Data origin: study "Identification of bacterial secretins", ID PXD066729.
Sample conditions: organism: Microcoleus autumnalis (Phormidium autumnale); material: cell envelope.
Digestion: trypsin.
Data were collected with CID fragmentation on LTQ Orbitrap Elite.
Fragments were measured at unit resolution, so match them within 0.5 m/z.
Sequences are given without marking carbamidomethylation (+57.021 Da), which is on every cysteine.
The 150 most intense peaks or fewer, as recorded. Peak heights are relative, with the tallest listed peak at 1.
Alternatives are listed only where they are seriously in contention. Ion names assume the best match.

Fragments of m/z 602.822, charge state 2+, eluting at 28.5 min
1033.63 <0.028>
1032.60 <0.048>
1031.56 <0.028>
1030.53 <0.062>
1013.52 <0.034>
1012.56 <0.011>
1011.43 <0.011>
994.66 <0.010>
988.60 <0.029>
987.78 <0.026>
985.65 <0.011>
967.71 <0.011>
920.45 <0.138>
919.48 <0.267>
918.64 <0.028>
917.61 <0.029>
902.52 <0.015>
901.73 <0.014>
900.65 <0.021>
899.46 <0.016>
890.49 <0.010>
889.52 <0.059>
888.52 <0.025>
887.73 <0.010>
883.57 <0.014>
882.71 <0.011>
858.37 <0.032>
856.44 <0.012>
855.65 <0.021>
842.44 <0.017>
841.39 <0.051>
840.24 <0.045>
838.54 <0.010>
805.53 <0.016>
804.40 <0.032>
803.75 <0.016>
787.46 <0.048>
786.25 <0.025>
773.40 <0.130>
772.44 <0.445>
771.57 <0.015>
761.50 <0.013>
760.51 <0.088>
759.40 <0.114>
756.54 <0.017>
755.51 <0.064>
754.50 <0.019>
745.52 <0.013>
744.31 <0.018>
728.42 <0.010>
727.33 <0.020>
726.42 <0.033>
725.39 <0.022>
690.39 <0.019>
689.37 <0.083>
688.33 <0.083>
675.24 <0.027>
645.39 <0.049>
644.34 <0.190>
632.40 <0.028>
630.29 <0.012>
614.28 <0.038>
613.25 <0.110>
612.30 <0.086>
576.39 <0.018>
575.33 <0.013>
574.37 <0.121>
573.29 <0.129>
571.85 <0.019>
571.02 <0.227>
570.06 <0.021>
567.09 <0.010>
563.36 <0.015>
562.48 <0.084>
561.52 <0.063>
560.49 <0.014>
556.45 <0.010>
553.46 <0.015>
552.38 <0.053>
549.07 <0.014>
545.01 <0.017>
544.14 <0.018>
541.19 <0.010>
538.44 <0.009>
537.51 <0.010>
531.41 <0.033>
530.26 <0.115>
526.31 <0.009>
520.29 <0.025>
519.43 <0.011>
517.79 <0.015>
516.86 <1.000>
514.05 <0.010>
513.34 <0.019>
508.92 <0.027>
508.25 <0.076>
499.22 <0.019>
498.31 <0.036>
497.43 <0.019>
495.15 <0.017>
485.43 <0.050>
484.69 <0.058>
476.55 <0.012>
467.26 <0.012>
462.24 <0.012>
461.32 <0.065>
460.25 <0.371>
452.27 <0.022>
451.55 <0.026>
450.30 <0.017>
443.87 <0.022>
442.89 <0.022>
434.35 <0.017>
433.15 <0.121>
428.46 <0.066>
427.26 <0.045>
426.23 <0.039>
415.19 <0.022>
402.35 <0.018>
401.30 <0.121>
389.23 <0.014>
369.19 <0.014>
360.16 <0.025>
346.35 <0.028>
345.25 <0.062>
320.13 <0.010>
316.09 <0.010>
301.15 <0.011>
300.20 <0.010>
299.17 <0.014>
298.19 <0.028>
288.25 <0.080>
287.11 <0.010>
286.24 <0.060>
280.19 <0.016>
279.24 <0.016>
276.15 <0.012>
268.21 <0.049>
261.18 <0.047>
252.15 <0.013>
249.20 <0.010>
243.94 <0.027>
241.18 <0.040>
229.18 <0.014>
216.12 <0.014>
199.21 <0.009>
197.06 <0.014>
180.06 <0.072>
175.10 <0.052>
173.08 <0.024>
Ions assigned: 175.10 -> y1 +R, 288.25 -> y2 +I, 401.30 -> y3 +L, 530.26 -> y4 +E, 644.34 -> y5 +N, 772.44 -> y6 +Q, 919.48 -> y7 +M[Oxidation], 460.25 -> y7²⁺, 1032.60 -> y8 +L, 516.86 -> y8²⁺, 173.08 -> b2 +TA, 286.24 -> b3 +L, 433.15 -> b4 +M[Oxidation], 675.24 -> b6 +QN, 804.40 -> b7 +E, 1030.53 -> b9 +LI, 755.51 -> y6-NH3, 268.21 -> b3-H2O, 415.19 -> b4-H2O, 1013.52 -> b9-NH3, 402.35 -> y3+i, 531.41 -> y4+i, 645.39 -> y5+i, 756.54 -> y6-NH3+i, 773.40 -> y6+i, 805.53 -> b7+i, 920.45 -> y7+i, 1031.56 -> b9+i, 1033.63 -> y8+i
Candidates, best first:
1. TALM[Oxidation]QNELIR (almost certain, 99%)
Elemental formula: C50H89N15O17S; Monoisotopic mass: 1203.6282 Da; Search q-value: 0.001; Order not fixed by the main ion series: T1-A2